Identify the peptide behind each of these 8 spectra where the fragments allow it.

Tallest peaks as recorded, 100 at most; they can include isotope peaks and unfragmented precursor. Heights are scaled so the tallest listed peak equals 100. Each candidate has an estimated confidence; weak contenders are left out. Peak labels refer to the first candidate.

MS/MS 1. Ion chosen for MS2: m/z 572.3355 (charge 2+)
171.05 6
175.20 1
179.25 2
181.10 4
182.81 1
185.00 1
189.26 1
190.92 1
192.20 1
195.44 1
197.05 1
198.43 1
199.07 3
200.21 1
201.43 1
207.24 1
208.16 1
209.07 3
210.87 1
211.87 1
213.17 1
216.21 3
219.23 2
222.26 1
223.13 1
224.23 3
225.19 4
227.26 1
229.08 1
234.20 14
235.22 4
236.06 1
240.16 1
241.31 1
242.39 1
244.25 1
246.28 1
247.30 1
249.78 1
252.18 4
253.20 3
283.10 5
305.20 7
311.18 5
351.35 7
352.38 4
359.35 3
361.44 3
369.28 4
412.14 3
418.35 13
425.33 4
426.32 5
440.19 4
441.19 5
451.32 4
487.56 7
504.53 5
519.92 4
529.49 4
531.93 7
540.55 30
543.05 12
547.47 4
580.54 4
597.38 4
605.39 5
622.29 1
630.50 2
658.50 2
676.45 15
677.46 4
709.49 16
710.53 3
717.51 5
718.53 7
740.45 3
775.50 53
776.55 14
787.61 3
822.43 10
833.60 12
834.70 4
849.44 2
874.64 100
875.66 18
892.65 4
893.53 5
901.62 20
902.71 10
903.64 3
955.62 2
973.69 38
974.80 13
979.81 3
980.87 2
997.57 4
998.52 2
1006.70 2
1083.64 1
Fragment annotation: no ion series assigned
Peptide call: no reliable match

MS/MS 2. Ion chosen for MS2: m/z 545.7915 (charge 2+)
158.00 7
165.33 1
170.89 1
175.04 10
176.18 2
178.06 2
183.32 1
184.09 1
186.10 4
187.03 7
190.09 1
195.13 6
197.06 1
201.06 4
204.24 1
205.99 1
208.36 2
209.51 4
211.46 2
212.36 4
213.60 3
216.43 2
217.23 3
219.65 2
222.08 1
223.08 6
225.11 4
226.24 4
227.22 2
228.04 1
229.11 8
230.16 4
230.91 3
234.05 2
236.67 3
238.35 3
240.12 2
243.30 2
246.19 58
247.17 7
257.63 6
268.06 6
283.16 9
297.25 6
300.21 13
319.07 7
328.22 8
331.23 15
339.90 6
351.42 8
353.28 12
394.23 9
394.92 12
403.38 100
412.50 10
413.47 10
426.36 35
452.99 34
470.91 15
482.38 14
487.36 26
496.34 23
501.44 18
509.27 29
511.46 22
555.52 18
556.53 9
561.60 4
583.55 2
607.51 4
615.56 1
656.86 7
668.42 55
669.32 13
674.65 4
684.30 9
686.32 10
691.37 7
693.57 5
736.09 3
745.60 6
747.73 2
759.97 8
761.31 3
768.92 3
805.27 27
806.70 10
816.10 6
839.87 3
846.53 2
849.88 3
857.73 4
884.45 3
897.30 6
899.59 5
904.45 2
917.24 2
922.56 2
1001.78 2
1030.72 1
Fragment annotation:
- 175.04: y1+ +R
- 426.36: y4+ +GHG
- 555.52: y5+ +E
- 668.42: y6+ +L
- 805.27: y7+ +H
- 403.38: y7++
- 904.45: y8+ +V
- 452.99: y8++
- 496.34: y9++ +S
- 187.03: b2+ +VS
- 487.36: y9-H2O++
- 556.53: y5+ M+1
- 669.32: y6+ M+1
Peptide call: VSVHLEGHGR - fairly high
Calculated monoisotopic mass: 1089.5679 Da; Bonds covered: 7 of 9; Protein: Surfactin synthase subunit 1 (srfAA, P27206); Organism: Bacillus subtilis

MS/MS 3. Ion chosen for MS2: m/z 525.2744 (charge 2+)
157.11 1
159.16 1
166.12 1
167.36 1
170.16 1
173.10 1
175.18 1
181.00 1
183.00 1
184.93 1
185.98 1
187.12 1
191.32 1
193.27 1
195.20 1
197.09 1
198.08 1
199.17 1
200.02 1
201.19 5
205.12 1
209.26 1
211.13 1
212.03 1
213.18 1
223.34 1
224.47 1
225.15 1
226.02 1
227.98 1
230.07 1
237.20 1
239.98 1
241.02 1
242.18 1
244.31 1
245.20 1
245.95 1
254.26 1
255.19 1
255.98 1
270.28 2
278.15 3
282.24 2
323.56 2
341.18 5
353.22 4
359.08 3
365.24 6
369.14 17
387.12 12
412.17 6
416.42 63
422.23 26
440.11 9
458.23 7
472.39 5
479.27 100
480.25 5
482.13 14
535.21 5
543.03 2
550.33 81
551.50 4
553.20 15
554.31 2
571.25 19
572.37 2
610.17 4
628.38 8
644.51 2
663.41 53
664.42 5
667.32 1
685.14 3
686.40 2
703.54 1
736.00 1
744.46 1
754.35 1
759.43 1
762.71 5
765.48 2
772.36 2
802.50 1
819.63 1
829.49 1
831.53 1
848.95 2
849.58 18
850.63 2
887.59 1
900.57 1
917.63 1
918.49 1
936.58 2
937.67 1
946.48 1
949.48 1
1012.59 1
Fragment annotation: no ion series assigned
Peptide call: none found

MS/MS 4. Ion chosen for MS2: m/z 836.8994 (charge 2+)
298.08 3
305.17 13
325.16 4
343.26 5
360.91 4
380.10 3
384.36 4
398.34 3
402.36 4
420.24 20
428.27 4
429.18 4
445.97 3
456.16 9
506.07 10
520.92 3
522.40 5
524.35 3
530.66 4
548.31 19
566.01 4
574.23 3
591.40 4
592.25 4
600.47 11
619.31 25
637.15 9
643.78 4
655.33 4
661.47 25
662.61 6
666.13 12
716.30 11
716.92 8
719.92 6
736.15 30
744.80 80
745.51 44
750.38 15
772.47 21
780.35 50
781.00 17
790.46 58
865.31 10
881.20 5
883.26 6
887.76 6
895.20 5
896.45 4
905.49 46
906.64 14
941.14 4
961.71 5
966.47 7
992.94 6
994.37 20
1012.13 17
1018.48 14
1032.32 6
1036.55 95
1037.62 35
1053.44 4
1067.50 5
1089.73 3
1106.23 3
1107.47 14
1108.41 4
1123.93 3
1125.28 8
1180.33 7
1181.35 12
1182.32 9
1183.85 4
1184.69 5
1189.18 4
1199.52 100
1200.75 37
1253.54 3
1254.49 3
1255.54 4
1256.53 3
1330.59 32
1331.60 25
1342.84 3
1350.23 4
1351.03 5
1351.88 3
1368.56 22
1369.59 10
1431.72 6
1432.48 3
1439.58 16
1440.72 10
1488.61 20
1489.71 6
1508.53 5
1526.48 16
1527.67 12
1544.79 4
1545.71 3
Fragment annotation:
- 305.17: y3+ +ASK
- 420.24: y4+ +D
- 548.31: y5+ +K
- 661.47: y6+ +I
- 790.46: y7+ +E
- 905.49: y8+ +D
- 1036.55: y9+ +M
- 1199.52: y10+ +Y
- 600.47: y10++
- 1330.59: y11+ +M
- 666.13: y11++
- 1431.72: y12+ +T
- 716.30: y12++
- 1488.61: y13+ +G
- 744.80: y13++
- 780.35: y14++ +A
- 343.26: b4+
- 637.15: b6+ +MY
- 883.26: b8+ +MD
- 1253.54: b11+ +EIK
- 1368.56: b12+ +D
- 1439.58: b13+ +A
- 1526.48: b14+ +S
- 772.47: y7-H2O+
- 1018.48: y9-H2O+
- 325.16: b4-H2O+
- 456.16: b5-H2O+
- 619.31: b6-H2O+
- 750.38: b7-H2O+
- 865.31: b8-H2O+
- 994.37: b9-H2O+
- 1107.47: b10-H2O+
- 1508.53: b14-H2O+
- 662.61: y6+ M+1
- 906.64: y8+ M+1
- 1037.62: y9+ M+1
- 1108.41: b10-H2O+ M+1
- 1254.49: b11+ M+1
- 1331.60: y11+ M+1
- 1369.59: b12+ M+1
- 1440.72: b13+ M+1
- 1489.71: y13+ M+1
- 1527.67: b14+ M+1
Peptide call: IAGTMYMDEIKDASK - high
Calculated monoisotopic mass: 1671.7848 Da; Bonds covered: 14 of 14; Protein: Methyl-accepting chemotaxis protein McpB (mcpB, P39215); Organism: Bacillus subtilis

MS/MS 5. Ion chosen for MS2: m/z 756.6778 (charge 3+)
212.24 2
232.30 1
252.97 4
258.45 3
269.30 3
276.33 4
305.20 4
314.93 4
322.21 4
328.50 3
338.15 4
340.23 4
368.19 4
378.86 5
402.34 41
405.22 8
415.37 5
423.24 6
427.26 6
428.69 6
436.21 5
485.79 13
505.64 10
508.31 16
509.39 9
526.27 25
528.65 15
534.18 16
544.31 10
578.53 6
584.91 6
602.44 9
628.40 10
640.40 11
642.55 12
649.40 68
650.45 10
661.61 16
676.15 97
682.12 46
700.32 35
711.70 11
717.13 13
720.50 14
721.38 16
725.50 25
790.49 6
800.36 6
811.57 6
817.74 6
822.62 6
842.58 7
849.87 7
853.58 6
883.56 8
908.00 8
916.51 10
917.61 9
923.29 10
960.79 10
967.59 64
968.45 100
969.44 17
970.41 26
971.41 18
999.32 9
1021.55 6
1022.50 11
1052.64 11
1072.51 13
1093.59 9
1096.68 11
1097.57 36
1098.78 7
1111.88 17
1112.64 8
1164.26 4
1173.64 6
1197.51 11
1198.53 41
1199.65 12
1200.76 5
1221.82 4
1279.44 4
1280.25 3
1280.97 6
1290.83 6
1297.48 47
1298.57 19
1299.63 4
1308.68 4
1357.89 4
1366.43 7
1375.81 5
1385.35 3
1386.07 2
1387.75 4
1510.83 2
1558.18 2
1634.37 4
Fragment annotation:
- 405.22: y3+ +EEK
- 534.18: y4+ +E
- 883.56: y7+ +M[Oxidation]TT
- 970.41: y8+ +S
- 485.79: y8++
- 1022.50: y18++
- 322.21: b3+ +[Gln->pyro-Glu]-QIP
- 436.21: b4+ +N
- 649.40: b12++
- 908.00: y16-H2O++
- 305.20: b3-NH3+
- 923.29: b17-H2O++
- 1052.64: b19-H2O++
- 971.41: y8+ M+1
Peptide call: [Gln->pyro-Glu]-QIPNPTTSFESISM[Oxidation]TTEEEK - fairly high
Calculated monoisotopic mass: 2267.0151 Da; Bonds covered: 7 of 19; Protein: Replication initiation factor RepA (repA, Q84BM6); Organism: Bacillus subtilis

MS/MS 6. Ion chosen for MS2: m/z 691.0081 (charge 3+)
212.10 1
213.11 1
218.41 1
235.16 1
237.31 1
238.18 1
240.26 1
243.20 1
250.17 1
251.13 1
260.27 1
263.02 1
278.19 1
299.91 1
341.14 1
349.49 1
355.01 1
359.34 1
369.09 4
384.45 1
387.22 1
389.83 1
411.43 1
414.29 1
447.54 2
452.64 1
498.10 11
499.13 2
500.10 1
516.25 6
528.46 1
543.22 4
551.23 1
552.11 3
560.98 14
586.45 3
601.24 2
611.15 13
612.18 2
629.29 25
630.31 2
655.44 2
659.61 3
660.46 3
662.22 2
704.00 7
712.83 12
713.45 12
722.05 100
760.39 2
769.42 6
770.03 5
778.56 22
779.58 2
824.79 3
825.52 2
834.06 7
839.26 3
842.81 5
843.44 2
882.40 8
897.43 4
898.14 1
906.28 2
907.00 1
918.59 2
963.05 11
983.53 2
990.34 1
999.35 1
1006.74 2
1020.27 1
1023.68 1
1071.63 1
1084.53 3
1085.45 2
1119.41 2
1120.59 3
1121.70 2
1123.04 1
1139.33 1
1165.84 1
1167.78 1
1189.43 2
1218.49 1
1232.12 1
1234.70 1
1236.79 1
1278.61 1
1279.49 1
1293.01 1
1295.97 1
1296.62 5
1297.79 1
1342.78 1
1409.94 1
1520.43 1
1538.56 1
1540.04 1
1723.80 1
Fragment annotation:
- 882.40: y7+
- 983.53: y8+ +T
- 1084.53: y9+ +T
- 543.22: y9++
- 722.05: y12++ +PNM[Oxidation]
- 778.56: y13++ +I
- 842.81: y14++ +E
- 516.25: b5+
- 629.29: b6+ +I
- 963.05: b17++
- 712.83: y12-H2O++
- 769.42: y13-H2O++
- 834.06: y14-H2O++
- 369.09: b4-H2O+
- 498.10: b5-H2O+
- 611.15: b6-H2O+
- 586.45: b11-H2O++
- 897.43: b16-H2O++
- 601.24: a6+
- 499.13: b5-H2O+ M+1
- 612.18: b6-H2O+ M+1
- 630.31: b6+ M+1
- 1085.45: y9+ M+1
Peptide call: ESGLEIPNM[Oxidation]TTFM[Oxidation]QSLIK - fairly high
Calculated monoisotopic mass: 2070.0013 Da; Bonds covered: 7 of 17; Protein: Repressor Rok (rok, O34857); Organism: Bacillus subtilis

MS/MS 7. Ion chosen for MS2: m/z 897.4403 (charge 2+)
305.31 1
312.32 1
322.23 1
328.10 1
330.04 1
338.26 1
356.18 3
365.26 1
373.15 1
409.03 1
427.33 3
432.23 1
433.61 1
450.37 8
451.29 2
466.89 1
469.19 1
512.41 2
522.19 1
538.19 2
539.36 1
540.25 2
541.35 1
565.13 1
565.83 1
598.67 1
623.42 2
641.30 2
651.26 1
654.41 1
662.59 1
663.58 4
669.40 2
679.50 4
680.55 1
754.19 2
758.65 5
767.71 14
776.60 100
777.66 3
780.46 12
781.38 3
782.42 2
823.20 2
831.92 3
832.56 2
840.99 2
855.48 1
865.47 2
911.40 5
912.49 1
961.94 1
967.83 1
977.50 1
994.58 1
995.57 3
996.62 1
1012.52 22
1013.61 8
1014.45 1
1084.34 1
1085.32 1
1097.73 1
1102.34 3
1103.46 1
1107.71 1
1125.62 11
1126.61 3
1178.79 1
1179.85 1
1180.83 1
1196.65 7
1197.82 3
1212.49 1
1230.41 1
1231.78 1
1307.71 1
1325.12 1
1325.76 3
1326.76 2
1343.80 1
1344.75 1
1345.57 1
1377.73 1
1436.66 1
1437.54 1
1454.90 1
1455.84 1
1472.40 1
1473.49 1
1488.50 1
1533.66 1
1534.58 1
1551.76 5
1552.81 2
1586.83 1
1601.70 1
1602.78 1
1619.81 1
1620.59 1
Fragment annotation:
- 450.37: y3+ +KFR
- 679.50: y5+ +ND
- 780.46: y6+ +T
- 911.40: y7+ +M
- 1012.52: y8+ +T
- 1125.62: y9+ +L
- 1196.65: y10+ +A
- 1325.76: y11+ +E
- 663.58: y11++
- 1551.76: y13+ +PE
- 776.60: y13++
- 782.42: b7+
- 995.57: y8-NH3+
- 767.71: y13-H2O++
- 831.92: y14-H2O++
- 680.55: y5+ M+1
- 781.38: y6+ M+1
- 912.49: y7+ M+1
- 996.62: y8-NH3+ M+1
- 1013.61: y8+ M+1
- 1126.61: y9+ M+1
- 1197.82: y10+ M+1
- 1326.76: y11+ M+1
- 1552.81: y13+ M+1
Peptide call: IEPEEALTMTNDKFR - high
Calculated monoisotopic mass: 1792.8665 Da; Bonds covered: 9 of 14; Protein: Uncharacterized protein YabN (yabN, P37556); Organism: Bacillus subtilis

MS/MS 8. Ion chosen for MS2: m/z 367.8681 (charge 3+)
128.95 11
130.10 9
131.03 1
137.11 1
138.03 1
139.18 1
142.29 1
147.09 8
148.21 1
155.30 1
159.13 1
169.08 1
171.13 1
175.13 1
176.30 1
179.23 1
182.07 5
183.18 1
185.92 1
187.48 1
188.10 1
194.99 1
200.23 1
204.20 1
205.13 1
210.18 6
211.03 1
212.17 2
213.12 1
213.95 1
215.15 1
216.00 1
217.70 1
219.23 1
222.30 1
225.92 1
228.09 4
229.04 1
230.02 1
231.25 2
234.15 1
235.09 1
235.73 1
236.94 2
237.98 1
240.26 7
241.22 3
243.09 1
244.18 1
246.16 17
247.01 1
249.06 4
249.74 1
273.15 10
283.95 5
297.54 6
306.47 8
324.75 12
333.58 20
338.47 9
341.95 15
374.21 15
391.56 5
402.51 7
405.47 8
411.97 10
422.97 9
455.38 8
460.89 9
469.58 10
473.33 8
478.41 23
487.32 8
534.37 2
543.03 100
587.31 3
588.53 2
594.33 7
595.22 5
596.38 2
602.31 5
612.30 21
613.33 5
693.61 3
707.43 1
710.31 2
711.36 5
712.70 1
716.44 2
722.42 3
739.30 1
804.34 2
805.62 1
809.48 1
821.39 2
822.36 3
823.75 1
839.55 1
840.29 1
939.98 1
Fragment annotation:
- 147.09: y1+ +K
- 246.16: y2+ +V
- 374.21: y3+ +Q
- 473.33: y4+ +V
- 587.31: y5+ +N
- 422.97: y7++ +KE
- 487.32: y8++ +E
- 128.95: y1-H2O+
- 710.31: b6-H2O+
- 711.36: b6-NH3+
- 469.58: b8-H2O++ or b8-NH3++
- 478.41: b8++ or y8-H2O++
Peptide call: QEKENVQVK - high
Calculated monoisotopic mass: 1100.5826 Da; Bonds covered: 7 of 8; Protein: Uncharacterized protein YabN (yabN, P37556); Organism: Bacillus subtilis

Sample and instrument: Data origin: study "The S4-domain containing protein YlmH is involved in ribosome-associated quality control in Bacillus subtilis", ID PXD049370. Material from Bacillus subtilis subsp. subtilis str. 168 was analysed. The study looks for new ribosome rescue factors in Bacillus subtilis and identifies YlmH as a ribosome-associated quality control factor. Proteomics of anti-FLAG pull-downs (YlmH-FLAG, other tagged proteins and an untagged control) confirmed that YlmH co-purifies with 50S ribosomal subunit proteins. Proteolysis: trypsin. What were the spectra measured on? Q Exactive Plus. Fragment masses are of low resolution, good to about 0.5 m/z.